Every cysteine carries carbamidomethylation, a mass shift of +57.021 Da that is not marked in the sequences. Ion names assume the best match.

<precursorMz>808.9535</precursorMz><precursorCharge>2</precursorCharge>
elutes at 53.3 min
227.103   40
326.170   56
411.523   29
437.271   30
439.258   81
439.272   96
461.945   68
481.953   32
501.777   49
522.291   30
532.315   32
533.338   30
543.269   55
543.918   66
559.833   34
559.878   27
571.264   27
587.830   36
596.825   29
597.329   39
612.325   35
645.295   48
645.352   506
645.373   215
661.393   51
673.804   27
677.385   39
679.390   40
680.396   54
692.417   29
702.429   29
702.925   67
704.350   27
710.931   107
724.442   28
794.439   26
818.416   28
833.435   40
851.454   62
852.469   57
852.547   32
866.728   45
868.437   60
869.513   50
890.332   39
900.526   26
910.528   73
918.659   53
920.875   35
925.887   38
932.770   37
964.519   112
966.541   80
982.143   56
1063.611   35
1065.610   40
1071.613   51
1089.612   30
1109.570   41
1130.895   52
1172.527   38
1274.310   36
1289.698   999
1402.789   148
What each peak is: 679.39 = y5, 794.44 = y6, 851.45 = y7, 964.52 = y8, 1063.61 = y9, 532.32 = y9^2, 596.83 = y10^2, 1289.70 = y11, 645.35 = y11^2, 1402.79 = y12, 833.44 = y7-H2O, 587.83 = y10-H2O^2, 227.10 = int(PE), 439.26 = int(IPEV), 597.33 = y10^2 iso1
Best match: ITIPEVLGDAWFKK
ID confidence: 99%
PTMs: none
Error: -3.0 ppm
Backbone bonds with an ion: 8 of 13
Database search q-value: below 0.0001
Precursor neutral mass: 1615.892 Da

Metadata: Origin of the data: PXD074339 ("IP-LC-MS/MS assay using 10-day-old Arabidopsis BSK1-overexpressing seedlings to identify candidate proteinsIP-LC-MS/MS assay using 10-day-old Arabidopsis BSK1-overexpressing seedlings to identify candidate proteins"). Organism of origin: Arabidopsis thaliana. Cleavage enzyme: trypsin. How were the spectra acquired? On timsTOF Pro, using CID.